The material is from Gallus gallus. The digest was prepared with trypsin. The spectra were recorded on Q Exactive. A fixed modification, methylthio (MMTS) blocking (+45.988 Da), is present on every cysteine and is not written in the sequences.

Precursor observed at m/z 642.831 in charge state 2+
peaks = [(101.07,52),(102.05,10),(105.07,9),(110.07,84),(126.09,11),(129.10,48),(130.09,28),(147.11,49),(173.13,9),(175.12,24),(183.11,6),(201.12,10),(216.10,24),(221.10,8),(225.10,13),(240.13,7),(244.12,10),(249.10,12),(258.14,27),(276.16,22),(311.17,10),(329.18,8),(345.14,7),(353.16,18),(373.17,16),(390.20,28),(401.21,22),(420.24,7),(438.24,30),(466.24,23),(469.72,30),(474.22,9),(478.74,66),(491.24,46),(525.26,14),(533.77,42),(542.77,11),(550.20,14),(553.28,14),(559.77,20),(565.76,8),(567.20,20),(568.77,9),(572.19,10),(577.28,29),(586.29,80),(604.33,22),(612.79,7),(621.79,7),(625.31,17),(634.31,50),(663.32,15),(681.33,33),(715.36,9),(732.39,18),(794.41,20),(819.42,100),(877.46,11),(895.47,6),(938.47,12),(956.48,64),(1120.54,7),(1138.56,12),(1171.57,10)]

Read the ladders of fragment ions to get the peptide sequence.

Precursor record: m/z 642.831 | charge 2+ | neutral mass 1283.647 Da.

y ions, from the C-terminus, starting at water plus a proton (19.018):
y1 147.11: +128.09 = K
y2 276.16: +129.05 = E
y3 390.20: +114.04 = N
y4 491.24: +101.04 = T
y5 604.33: +113.09 = L/I
y6 732.39: +128.06 = Q
y7 819.42: +87.03 = S
y8 956.48: +137.06 = H
y10 1171.57: +215.09 = a mass that would fit N + T, or Q + S
The gap from the last y ion to the whole peptide (MH+) is 113.08, which corresponds to L/I

For the b series, read from the N-terminus and start from a proton (1.007):
b2 201.12: +200.11 = a mass that would fit L/I + S, or T + V
b3 329.18: +128.06 = Q
b4 466.24: +137.06 = H
b5 553.28: +87.04 = S
b6 681.33: +128.05 = Q
b7 794.41: +113.08 = L/I
b8 895.47: +101.06 = T
b10 1138.56: +243.09 = a mass that would fit D + Q, or E + N, or G + W
Step from the final b ion to the whole peptide (MH+ - H2O): 128.08 = K

Joining the ladders at b 201.12 and y 1171.57: 87.03 = S

The match is the peptide ISQHSQITNEK. Its calculated mass is 1283.647 Da. Note that the steps do not separate L from I.

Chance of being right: 0.99
Fragment matches: {"819.42": "y7", "110.07": "H immonium", "586.29": "y10^2+", "478.74": "y8^2+", "956.48": "y8", "101.07": "Q immonium", "634.31": "prec-NH3^2+", "147.11": "y1", "129.10": "y1-H2O", "491.24": "y4", "533.77": "y9-H2O^2+", "681.33": "b6", "577.28": "y10-H2O^2+", "390.20": "y3", "130.09": "y1-NH3", "258.14": "y2-H2O", "216.10": "SQ internal", "466.24": "b4", "401.21": "y7-H2O^2+", "276.16": "y2", "604.33": "y5", "794.41": "b7", "732.39": "y6", "353.16": "SQH internal", "373.17": "y3-NH3", "663.32": "b6-H2O", "553.28": "b5", "225.10": "HS internal", "1138.56": "b10", "938.47": "y8-H2O", "877.46": "b8-H2O", "542.77": "y9^2+", "1171.57": "y10", "201.12": "b2", "311.17": "b3-H2O", "173.13": "a2", "715.36": "y6-NH3", "474.22": "y4-NH3", "329.18": "b3", "1120.54": "b10-H2O", "345.14": "TNE internal", "895.47": "b8", "183.11": "b2-H2O"}